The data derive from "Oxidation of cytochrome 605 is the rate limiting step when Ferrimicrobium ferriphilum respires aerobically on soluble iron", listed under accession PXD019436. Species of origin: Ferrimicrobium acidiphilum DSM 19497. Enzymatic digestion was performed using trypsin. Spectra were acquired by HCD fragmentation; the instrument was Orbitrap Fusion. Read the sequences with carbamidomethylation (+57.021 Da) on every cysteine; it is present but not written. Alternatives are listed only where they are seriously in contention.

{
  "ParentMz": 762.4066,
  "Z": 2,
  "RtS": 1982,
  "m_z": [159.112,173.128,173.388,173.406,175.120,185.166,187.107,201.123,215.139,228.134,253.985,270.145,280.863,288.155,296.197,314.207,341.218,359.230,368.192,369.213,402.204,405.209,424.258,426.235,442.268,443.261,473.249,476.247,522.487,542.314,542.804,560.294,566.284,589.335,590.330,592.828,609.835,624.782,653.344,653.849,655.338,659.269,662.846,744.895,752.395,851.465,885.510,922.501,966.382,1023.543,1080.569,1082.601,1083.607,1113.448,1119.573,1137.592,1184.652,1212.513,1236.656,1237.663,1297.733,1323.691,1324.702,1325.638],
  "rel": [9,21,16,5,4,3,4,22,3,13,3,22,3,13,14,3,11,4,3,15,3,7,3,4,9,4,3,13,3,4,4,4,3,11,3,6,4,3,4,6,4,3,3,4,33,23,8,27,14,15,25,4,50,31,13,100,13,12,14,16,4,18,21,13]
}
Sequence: SLSVGGTAVYLATER, confident, 99%
Elemental formula: C66H110N18O23
Calculated monoisotopic mass: 1522.7991 Da
Share of listed intensity explained: 62%
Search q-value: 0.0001
Taxon: Ferrimicrobium acidiphilum
Neutral mass: 1522.799 Da
Stretches of unproven order: S1-L2, T13-E14
Annotation:
ion	m/z
int(SV-CO)	159.112
a2+	173.128
y1+	175.120
int(SV)	187.107
b2+	201.123
b3-H2O+	270.145
b3+	288.155
b4-H2O+	369.213
y3+	405.209
y7++	426.235
y4+	476.247
y11-H2O++	560.294
y5+	589.335
y13-H2O++	653.344
y13-H2O++ iso1	653.849
b8-H2O+	655.338
y6+	752.395
y7+	851.465
y8+	922.501
y9+	1023.543
y10+	1080.569
y11-H2O+	1119.573
y11+	1137.592
y12+	1236.656
y12+ iso1	1237.663
y13+	1323.691
y13+ iso1	1324.702
Probably mixed in: LNITPTPLESQLAK, charge 2, m/z 762.94; its peaks: b2+ 228.134, b3+ 341.218, b4+ 442.268, y8+ 885.510, y10+ 1083.607, y11+ 1184.652, y12+ 1297.733